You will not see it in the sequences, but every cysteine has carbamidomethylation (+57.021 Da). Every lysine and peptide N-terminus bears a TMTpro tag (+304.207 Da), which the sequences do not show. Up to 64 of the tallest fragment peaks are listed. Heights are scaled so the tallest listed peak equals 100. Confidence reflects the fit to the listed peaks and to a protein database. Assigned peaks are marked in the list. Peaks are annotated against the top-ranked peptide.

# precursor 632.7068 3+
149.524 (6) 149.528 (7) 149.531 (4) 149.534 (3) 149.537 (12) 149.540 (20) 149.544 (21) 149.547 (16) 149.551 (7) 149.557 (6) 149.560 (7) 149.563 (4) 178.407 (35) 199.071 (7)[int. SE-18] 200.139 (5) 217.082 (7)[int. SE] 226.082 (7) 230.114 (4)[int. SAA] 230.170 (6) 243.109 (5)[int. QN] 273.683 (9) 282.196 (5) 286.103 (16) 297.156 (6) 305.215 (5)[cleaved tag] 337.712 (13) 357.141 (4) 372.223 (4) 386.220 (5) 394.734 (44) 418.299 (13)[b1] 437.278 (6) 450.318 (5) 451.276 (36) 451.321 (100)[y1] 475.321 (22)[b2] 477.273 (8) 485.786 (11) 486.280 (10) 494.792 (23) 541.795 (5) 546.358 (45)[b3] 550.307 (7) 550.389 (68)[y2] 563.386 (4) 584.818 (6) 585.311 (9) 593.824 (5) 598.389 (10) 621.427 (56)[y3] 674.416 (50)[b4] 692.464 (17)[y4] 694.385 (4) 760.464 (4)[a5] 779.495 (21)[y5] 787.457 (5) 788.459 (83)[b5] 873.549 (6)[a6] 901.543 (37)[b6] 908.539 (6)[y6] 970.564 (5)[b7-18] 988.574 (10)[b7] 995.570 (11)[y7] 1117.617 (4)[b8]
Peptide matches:
#1 LGAQNLSESAAVK, 0.99
Modifications: only the fixed ones | Chemical formula: C70[13C]14H144N18[15N]4O26 | Calculated monoisotopic mass: 1895.0973 Da | Matched intensity: 58% | Taxon: Homo sapiens | Observed mass: 1895.099 Da | Specificity: one end was not made by the enzyme | Residues whose order the peaks leave open: none

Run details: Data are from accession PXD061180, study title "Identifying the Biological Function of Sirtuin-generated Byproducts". In terms of species, the sample is from Homo sapiens. Recorded for this sample: strain: HCT116; material: cell lysate; extract: soluble fraction after 48-58 °C heat gradient; multiplexed treatments: water control, O-acetyl-ADP-ribose, ADP-ribose, nicotinamide, NAD, AMP (1 mM each). Cleavage enzyme: trypsin. MS instrument: Orbitrap Fusion Lumos | fragmentation: HCD.